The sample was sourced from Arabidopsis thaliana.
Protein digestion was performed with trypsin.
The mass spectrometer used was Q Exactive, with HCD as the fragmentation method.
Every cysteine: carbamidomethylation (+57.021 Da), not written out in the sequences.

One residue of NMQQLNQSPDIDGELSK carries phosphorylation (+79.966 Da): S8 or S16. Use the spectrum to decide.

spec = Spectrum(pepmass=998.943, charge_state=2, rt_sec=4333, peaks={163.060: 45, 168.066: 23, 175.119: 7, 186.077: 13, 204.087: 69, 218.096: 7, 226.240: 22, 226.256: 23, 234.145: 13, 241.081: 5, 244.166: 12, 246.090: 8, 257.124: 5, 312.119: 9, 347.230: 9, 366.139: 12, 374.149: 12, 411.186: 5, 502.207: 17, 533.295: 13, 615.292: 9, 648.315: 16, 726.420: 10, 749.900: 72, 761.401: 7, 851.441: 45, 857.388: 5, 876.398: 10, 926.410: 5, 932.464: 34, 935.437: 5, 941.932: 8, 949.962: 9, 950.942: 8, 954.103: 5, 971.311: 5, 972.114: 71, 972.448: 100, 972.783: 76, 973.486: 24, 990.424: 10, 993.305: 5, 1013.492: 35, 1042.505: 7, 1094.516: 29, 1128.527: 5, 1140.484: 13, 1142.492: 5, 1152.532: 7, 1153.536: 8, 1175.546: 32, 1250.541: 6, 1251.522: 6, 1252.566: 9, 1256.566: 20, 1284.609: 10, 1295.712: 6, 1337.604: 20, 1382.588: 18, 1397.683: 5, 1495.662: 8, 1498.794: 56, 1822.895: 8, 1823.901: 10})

The observation of y(5) at 533.295, y(6) at 648.315 and y(9) at 973.486 is consistent with S8 and inconsistent with S16. The location is S8: NMQQLNQS[Phospho]PDIDGELSK.

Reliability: 99%
Annotated peaks: 218.096 -> a(2), 234.145 -> y(2), 246.090 -> b(2), 347.230 -> y(3), 374.149 -> b(3), 502.207 -> b(4), 533.295 -> y(5), 615.292 -> b(5), 648.315 -> y(6), 761.401 -> y(7), 857.388 -> b(7), 876.398 -> y(15)^2+, 926.410 -> b(8)-H3PO4, 941.932 -> y(16)^2+, 949.962 -> prec-H3PO4^2+, 973.486 -> y(9), 990.424 -> prec-NH3^2+, 1042.505 -> y(10)-H3PO4, 1140.484 -> y(10), 1250.541 -> y(11)-H2O, 1251.522 -> y(11)-NH3, 1284.609 -> y(12)-H3PO4, 1382.588 -> y(12), 1397.683 -> y(13)-H3PO4, 1495.662 -> y(13)